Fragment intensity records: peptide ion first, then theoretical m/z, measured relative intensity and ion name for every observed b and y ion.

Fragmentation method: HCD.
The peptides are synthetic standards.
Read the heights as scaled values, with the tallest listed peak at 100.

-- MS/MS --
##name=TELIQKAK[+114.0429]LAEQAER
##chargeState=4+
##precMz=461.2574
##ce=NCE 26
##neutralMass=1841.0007
No.        mz         I(rel)     assignment
===========================================
1          175.119    16.0       y1
2          188.103    4.0        y3^2+
3          231.098    91.0       b2
4          252.132    7.0        y4^2+
5          304.162    29.0       y2
6          316.654    3.0        y5^2+
7          344.182    32.0       b3
8          352.172    2.0        y6^2+
9          375.199    100.0      y3
10         377.204    1.0        y9^3+
11         380.564    1.0        b9^3+
12         404.243    3.0        b10^3+
13         408.714    2.0        y7^2+
14         447.258    12.0       b11^3+
15         462.588    4.0        y11^3+
16         489.944    3.0        b12^3+
17         500.283    22.0       y12^3+
18         503.257    64.0       y4
19         513.623    2.0        b13^3+
20         513.801    2.0        b8^2+
21         529.783    8.0        y8^2+
22         537.977    45.0       y13^3+
23         565.302    9.0        y9^2+
24         570.343    7.0        b9^2+
25         580.992    9.0        y14^3+
26         585.324    3.0        b5
27         605.861    5.0        b10^2+
28         629.349    23.0       y10^2+
29         632.300    35.0       y5
30         670.383    6.0        b11^2+
31         693.378    47.0       y11^2+
32         703.337    23.0       y6
33         713.419    1.0        b6
34         734.412    2.0        b12^2+
35         749.920    23.0       y12^2+
36         784.456    2.0        b7
37         816.421    10.0       y7
38         1026.594   1.0        b8
39         1129.596   2.0        y9

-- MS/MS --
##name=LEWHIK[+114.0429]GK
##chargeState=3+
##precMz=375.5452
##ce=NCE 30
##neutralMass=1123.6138
No.        mz         I(rel)     assignment
===========================================
1          147.113    14.0       y1
2          204.134    27.0       y2
3          243.134    10.0       b2
4          283.640    2.0        b4^2+
5          348.711    100.0      y5^2+
6          441.751    28.0       y6^2+
7          446.272    89.0       y3
8          506.272    12.0       y7^2+
9          559.356    74.0       y4
10         566.272    6.0        b4
11         679.356    2.0        b5
12         696.415    48.0       y5

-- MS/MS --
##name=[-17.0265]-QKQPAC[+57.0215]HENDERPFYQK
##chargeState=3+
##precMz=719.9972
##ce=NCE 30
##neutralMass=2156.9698
No.        mz         I(rel)     assignment
===========================================
1          147.113    12.0       y1
2          240.134    24.0       b2
3          275.171    4.0        y2
4          368.193    31.0       b3
5          417.190    1.0        b7^2+
6          419.732    3.0        y6^2+
7          465.246    2.0        b4
8          481.711    2.0        b8^2+
9          484.253    31.0       y7^2+
10         536.283    3.0        b5
11         596.246    2.0        b10^2+
12         598.788    4.0        y9^2+
13         663.310    5.0        y10^2+
14         682.356    6.0        y5
15         696.313    3.0        b6
16         731.839    12.0       y11^2+
17         738.818    3.0        b12^2+
18         811.854    14.0       y12^2+
19         833.372    3.0        b7
20         847.373    10.0       y13^2+
21         860.878    4.0        b14^2+
22         895.899    100.0      y14^2+
23         942.410    11.0       b15^2+
24         959.929    2.0        y15^2+
25         962.415    2.0        b8
26         967.500    7.0        y7
27         1006.439   11.0       b16^2+
28         1082.526   1.0        y8
29         1191.485   9.0        b10
30         1196.569   4.0        y9
31         1325.612   3.0        y10
32         1462.671   1.0        y11

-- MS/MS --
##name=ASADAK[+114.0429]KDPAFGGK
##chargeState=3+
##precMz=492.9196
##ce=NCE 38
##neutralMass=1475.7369
No.        mz         I(rel)     assignment
===========================================
1          131.081    45.0       y3^2+
2          147.113    14.0       y1
3          159.076    36.0       b2
4          204.134    20.0       y2
5          230.114    2.0        b3
6          240.134    1.0        y5^2+
7          261.156    51.0       y3
8          288.661    9.0        y6^2+
9          345.140    5.0        b4
10         408.224    45.0       y4
11         410.222    1.0        y8^2+
12         479.261    15.0       y5
13         531.291    14.0       y9^2+
14         566.809    18.0       y10^2+
15         576.314    100.0      y6
16         624.323    13.0       y11^2+
17         658.315    1.0        b6
18         659.841    12.0       y12^2+
19         691.341    25.0       y7
20         703.357    11.0       y13^2+
21         819.436    34.0       y8
22         998.490    2.0        b9
23         1061.574   3.0        y9

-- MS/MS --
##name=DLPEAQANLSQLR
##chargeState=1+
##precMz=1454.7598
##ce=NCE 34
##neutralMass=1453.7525
No.        mz         I(rel)     assignment
===========================================
1          175.119    34.0       y1
2          288.203    7.0        y2
3          416.262    6.0        y3
4          455.214    5.0        b4
5          503.294    9.0        y4
6          526.251    8.0        b5
7          616.378    9.0        y5
8          654.309    6.0        b6
9          725.346    11.0       b7
10         730.421    6.0        y6
11         801.458    6.0        y7
12         839.389    6.0        b8
13         929.516    4.0        y8
14         952.473    11.0       b9
15         1000.553   49.0       y9
16         1039.505   2.0        b10
17         1226.649   14.0       y11
18         1280.648   2.0        b12
19         1339.733   100.0      y12

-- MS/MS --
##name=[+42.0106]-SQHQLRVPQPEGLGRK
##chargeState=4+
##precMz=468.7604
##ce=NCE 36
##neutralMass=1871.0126
No.        mz         I(rel)     assignment
===========================================
1          147.113    2.0        y1
2          237.163    3.0        y4^2+
3          265.674    8.0        y5^2+
4          303.214    1.0        y2
5          360.235    29.0       y3
6          378.722    24.0       y7^2+
7          395.167    10.0       b3
8          396.709    58.0       b6^2+
9          446.243    88.0       b7^2+
10         473.319    10.0       y4
11         494.770    25.0       b8^2+
12         523.226    11.0       b4
13         530.341    100.0      y5
14         538.978    3.0        y14^3+
15         558.799    73.0       b9^2+
16         636.310    4.0        b5
17         659.383    25.0       y6
18         675.404    3.0        y12^2+
19         739.434    5.0        y13^2+
20         756.436    25.0       y7
21         792.411    7.0        b6
22         891.480    15.0       b7
23         1116.591   2.0        b9

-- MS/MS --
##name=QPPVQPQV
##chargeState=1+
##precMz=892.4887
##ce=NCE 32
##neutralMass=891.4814
No.        mz         I(rel)     assignment
===========================================
1          226.119    37.0       b2
2          246.145    14.0       y2
3          323.171    3.0        b3
4          343.198    100.0      y3
5          422.240    29.0       b4
6          471.256    7.0        y4
7          550.298    22.0       b5
8          647.351    2.0        b6
9          667.377    16.0       y6
10         764.430    22.0       y7
11         775.410    7.0        b7

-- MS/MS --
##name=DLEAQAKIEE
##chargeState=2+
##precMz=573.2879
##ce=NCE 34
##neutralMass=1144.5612
No.        mz         I(rel)     assignment
===========================================
1          148.060    44.0       y1
2          229.118    100.0      b2
3          277.103    8.0        y2
4          358.161    42.0       b3
5          390.187    6.0        y3
6          429.198    12.0       b4
7          518.282    22.0       y4
8          557.257    5.0        b5
9          589.319    27.0       y5
10         628.294    8.0        b6
11         717.378    11.0       y6
12         756.389    2.0        b7
13         788.415    22.0       y7
14         869.473    7.0        b8
15         917.457    11.0       y8
16         998.515    4.0        b9

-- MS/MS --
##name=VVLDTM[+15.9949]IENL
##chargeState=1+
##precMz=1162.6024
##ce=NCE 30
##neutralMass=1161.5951
No.        mz         I(rel)     assignment
===========================================
1          199.144    34.0       b2
2          246.145    11.0       y2
3          312.228    13.0       b3
4          375.187    5.0        y3
5          427.255    25.0       b4
6          488.271    5.0        y4
7          528.303    49.0       b5
8          635.307    7.0        y5
9          675.338    100.0      b6
10         736.355    6.0        y6
11         788.422    34.0       b7
12         917.465    14.0       b8
13         964.466    3.0        y8
14         1031.508   4.0        b9

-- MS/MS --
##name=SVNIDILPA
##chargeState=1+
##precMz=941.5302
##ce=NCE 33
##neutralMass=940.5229
No.        mz         I(rel)     assignment
===========================================
1          187.108    54.0       y2
2          300.192    15.0       y3
3          301.151    83.0       b3
4          414.235    42.0       b4
5          529.262    100.0      b5
6          642.346    57.0       b6
7          755.430    15.0       y7

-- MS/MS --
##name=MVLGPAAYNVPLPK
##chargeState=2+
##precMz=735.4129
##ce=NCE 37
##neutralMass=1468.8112
No.        mz         I(rel)     assignment
===========================================
1          147.113    8.0        y1
2          231.116    65.0       b2
3          244.166    100.0      y2
4          344.200    5.0        b3
5          357.250    5.0        y3
6          401.222    4.0        b4
7          454.302    78.0       y4
8          535.306    9.0        y10^2+
9          553.371    11.0       y5
10         667.414    13.0       y6
11         830.477    22.0       y7
12         901.514    21.0       y8
13         972.551    14.0       y9
14         1069.604   13.0       y10
15         1126.625   15.0       y11
16         1239.710   5.0        y12

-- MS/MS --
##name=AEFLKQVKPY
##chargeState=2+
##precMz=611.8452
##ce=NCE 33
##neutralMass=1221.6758
No.        mz         I(rel)     assignment
===========================================
1          182.081    5.0        y1
2          201.087    22.0       b2
3          279.134    100.0      y2
4          348.155    28.0       b3
5          381.729    3.0        y6^2+
6          407.229    10.0       y3
7          438.271    3.0        y7^2+
8          461.239    8.0        b4
9          506.297    2.0        y4
10         511.805    10.0       y8^2+
11         521.308    3.0        b9^2+
12         576.327    4.0        y9^2+
13         589.334    4.0        b5
14         634.356    5.0        y5
15         717.393    17.0       b6
16         762.451    11.0       y6
17         816.461    18.0       b7
18         875.535    4.0        y7
19         944.556    4.0        b8
20         1022.603   3.0        y8